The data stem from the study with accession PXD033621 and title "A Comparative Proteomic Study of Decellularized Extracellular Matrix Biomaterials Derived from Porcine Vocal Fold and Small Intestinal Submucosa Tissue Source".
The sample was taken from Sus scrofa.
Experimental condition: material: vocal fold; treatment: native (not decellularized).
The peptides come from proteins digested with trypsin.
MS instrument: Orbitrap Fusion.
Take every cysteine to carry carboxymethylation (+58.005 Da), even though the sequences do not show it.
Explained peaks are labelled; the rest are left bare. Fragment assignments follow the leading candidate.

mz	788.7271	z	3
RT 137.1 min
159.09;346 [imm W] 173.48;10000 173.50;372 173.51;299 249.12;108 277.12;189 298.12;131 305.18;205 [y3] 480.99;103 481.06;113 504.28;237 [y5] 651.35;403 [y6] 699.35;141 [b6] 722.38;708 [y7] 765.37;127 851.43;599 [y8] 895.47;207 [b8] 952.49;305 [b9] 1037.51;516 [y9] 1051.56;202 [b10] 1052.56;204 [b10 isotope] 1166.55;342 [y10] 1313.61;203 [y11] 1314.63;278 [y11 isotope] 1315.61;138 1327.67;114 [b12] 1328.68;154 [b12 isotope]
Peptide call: QIVWN[+0.9840]GPVGVFEWEAFAQGTK [strong]
Modifications: deamidation on N5 | Monoisotopic mass: 2363.1586 Da | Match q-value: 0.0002 | Stretches of unproven order: Q1-G6, P7-V8, A17-Q18, G19-K21